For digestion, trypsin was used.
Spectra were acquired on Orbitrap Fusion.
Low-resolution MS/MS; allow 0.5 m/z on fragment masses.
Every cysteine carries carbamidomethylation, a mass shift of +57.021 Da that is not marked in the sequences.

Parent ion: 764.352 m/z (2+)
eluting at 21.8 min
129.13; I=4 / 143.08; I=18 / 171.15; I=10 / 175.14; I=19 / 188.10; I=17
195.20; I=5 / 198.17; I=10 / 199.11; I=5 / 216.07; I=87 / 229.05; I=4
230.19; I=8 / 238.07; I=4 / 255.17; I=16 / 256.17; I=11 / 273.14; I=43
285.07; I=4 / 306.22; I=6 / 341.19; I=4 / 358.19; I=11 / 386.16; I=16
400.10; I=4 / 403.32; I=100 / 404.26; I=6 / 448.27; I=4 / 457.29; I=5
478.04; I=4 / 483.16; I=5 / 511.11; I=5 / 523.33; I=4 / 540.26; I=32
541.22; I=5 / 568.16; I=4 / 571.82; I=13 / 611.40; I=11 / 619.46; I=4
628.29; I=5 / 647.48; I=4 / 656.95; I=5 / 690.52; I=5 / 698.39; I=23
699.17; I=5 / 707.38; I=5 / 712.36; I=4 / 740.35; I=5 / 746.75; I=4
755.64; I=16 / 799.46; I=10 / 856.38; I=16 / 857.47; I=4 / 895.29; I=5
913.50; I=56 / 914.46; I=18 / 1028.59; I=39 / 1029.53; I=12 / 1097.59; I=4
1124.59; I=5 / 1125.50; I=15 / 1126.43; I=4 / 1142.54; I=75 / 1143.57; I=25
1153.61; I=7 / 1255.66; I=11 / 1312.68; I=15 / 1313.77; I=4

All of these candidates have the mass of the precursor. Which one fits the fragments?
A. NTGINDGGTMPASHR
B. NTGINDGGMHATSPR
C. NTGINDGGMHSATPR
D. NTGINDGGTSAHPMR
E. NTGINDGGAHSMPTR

Answer D: NTGINDGGTSAHPMR. Tally of matched b and y ions: 18 for A, 17 for B, 17 for C, 23 for D and 17 for E.

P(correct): 0.99
Fragment ions: 403.32 y3, 216.07 b2, 1142.54 y11, 913.50 y9, 273.14 b3, 1028.59 y10, 540.26 y4, 1143.57 y11 iso1, 698.39 y6, 175.14 y1, 914.46 y9 iso1, 188.10 a2, 386.16 b4, 755.64 precursor-H2O 2+, 856.38 y8, 255.17 b3-H2O, 1125.50 b12, 1312.68 y13, 571.82 y11 2+, 1029.53 y10 iso1, 358.19 a4, 611.40 y5, 1255.66 y12, 198.17 b2-H2O, 799.46 y7, 306.22 y2, 404.26 y3 iso1, 457.29 y9 2+, 541.22 y4 iso1, 656.95 y13 2+, 707.38 y14 2+, 1124.59 y11-H2O, 628.29 y12 2+, 483.16 b5-NH3, 448.27 y9-H2O 2+, 1313.77 y13 iso1, 857.47 y8 iso1, 712.36 b8-NH3, 523.33 y4-NH3, 1097.59 a12, 1126.43 b12 iso1